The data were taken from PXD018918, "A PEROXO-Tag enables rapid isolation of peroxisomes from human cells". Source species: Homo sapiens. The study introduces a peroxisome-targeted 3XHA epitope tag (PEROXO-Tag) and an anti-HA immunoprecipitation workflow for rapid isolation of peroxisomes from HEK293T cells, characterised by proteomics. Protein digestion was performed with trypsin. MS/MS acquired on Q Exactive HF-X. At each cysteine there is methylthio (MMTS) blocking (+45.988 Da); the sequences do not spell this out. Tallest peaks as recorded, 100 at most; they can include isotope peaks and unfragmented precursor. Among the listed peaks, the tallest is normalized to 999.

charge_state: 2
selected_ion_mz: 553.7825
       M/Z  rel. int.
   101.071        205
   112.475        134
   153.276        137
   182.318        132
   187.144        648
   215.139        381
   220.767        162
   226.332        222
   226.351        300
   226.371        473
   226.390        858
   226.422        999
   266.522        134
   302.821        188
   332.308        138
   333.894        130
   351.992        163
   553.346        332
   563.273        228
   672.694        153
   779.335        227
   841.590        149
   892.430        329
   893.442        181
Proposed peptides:
1. TLISEPCGIK | 0.90
Mods: only the fixed ones
Theoretical neutral mass: 1105.5512 Da
Matched intensity: 26%
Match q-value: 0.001
Source protein: Protein arginine N-methyltransferase 3 (PRMT3, O60678)
Protein positions: 411-420
Species: Homo sapiens
Observed mass: 1105.550 Da
Order not shown by the fragments: T1-L2, S4-E5, P6-K10
Identified fragments:
a2	187.144
b2	215.139
y5	563.273
y7	779.335
y8	892.430